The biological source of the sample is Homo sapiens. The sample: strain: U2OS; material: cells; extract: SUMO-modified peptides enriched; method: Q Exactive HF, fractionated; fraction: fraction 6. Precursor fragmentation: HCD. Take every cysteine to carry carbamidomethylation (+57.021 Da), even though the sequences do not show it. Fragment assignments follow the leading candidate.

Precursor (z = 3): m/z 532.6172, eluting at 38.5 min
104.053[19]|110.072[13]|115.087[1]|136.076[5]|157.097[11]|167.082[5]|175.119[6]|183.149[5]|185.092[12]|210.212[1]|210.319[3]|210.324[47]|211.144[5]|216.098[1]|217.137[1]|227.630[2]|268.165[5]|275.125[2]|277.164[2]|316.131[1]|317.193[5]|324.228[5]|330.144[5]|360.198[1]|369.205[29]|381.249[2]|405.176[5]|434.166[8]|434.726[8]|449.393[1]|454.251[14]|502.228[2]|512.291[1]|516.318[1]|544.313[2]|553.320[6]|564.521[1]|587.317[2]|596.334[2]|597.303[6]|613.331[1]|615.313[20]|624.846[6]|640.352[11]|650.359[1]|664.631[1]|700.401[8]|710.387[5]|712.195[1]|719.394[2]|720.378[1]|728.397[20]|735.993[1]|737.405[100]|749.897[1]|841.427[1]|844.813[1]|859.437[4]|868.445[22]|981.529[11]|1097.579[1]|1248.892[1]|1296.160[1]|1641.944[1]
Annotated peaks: y1+ 175.119 | y3+ 317.193 | y4+ 454.251 | y4++ 227.630 | y5+ 553.320 | y5++ 277.164 | y6+ 640.352 | y7+ 737.405 | y7++ 369.205 | y8+ 868.445 | y8++ 434.726 | y9+ 981.529 | y11++ 596.334 | y12++ 624.846 | y14++ 749.897 | b2+ 185.092 | b4+ 405.176 | b5+ 502.228 | b6+ 615.313 | b7+ 728.397 | b8+ 859.437 | y7-H2O+ 719.394 | y7-NH3+ 720.378 | y7-H2O++ 360.198 | b2-H2O+ 167.082 | b3-H2O+ 330.144 | b6-H2O+ 597.303 | b7-H2O+ 710.387 | b8-H2O+ 841.427 | a2+ 157.097 | a6+ 587.317 | a7+ 700.401 | internal PL-CO 183.149 | internal PL 211.144 | internal GPL 268.165 | internal MPS 316.131 | internal PLL 324.228 | internal GPLL 381.249 | imm. M 104.053 | imm. H 110.072 | imm. Y 136.076
Call: PSYGPLLMPSVHAAR
How sure: secure, 99%
Formula: C72H114N20O19S; Calculated monoisotopic mass: 1594.8290 Da; Error: +0.5 ppm; Matched intensity: 83%; Backbone bonds with an ion: 13 of 14; From protein: Transcription cofactor vestigial-like protein 3 (VGLL3, A8MV65); Location: 257-271; Stretches of unproven order: none